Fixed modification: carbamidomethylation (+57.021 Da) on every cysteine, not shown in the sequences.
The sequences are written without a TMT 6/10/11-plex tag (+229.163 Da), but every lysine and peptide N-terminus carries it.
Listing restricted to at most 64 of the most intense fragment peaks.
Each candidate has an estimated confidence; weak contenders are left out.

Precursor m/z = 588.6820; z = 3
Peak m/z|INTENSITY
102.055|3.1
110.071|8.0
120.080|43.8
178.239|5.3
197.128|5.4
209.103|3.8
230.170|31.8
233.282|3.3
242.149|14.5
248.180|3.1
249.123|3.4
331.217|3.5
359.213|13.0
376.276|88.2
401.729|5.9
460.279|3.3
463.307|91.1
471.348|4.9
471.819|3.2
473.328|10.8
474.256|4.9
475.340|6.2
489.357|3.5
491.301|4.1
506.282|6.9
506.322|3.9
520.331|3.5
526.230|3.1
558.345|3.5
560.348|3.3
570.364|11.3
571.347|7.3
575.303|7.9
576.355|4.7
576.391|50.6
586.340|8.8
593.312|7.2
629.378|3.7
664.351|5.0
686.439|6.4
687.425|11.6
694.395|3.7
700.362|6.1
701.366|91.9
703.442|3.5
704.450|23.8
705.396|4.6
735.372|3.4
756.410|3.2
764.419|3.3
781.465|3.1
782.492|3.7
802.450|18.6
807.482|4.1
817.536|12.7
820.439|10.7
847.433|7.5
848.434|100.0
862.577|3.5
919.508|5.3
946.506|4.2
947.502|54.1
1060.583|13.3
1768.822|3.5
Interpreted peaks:
376.28 → y1 +K
463.31 → y2 +S
576.39 → y3 +I
704.45 → y4 +Q
817.54 → y5 +L
359.21 → b1 +E
586.34 → b4 +VGA
701.37 → b5 +D
848.43 → b6 +F
947.50 → b7 +V
1060.58 → b8 +L
686.44 → y4-18
687.43 → y4-17
331.22 → a1
558.35 → a4
820.44 → a6
919.51 → a7
242.15 → int LQ
102.06 → E immonium
120.08 → F immonium
230.17 → whole tag
Peptide call: EVGADFVLQISK
Assignment confidence: confident, 99%
Error: +0.4 ppm | Backbone bonds with an ion: 9 of 11 | Protein match: Sorbitol dehydrogenase (SORD, A0ABI8A7R5) | Measured neutral mass: 1763.024 Da | Order taken from the database: V2-A4

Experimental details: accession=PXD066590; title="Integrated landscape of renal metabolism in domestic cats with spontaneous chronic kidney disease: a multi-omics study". In terms of species, the sample is from Felis catus. Sample details: material: kidney medulla. Digestion protease: trypsin. The peptides were measured on Orbitrap Fusion Lumos.